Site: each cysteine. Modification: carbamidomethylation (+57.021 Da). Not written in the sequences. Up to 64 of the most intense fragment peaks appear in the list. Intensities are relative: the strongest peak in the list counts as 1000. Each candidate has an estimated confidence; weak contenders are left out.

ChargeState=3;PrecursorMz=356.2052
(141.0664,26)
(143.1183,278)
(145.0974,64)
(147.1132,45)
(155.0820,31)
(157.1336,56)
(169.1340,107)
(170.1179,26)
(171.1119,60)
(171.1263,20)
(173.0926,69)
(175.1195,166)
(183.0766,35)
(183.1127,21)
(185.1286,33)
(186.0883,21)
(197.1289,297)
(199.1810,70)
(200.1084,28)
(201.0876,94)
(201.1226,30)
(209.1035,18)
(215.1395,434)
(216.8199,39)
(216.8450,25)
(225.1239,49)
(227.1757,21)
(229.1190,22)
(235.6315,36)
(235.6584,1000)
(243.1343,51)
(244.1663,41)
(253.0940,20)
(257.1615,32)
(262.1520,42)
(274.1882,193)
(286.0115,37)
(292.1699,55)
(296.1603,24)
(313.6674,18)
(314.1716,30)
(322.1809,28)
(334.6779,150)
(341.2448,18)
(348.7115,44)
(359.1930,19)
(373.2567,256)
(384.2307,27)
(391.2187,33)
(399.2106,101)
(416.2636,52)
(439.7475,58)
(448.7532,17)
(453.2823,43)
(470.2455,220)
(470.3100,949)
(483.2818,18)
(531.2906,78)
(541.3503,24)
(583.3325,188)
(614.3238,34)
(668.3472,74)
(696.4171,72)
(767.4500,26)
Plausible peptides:
- AVEALLAHSR | 99%
Molecular formula: C46H79N15O14
Calculated mass: 1065.5931 Da
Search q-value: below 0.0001
Precursor neutral mass: 1065.594 Da
Annotated peaks:
a_2: 143.1183
b_2: 171.1119
y_1: 175.1195
y_3++: 200.1084
y_2: 262.1520
y_5++: 292.1699
int. EAL-H2O: 296.1603
int. EAL: 314.1716
y_6++: 348.7115
y_7++: 384.2307
y_3: 399.2106
y_8-H2O++: 439.7475
y_8++: 448.7532
y_4: 470.2455
y_5: 583.3325
y_6: 696.4171
y_7: 767.4500

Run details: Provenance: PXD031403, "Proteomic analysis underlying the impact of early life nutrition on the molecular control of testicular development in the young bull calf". The specimen is from Bos taurus. Experimental condition: material: testes parenchyma. The protein sample was treated with trypsin for digestion. Mass spectrometer Q Exactive, fragmentation HCD.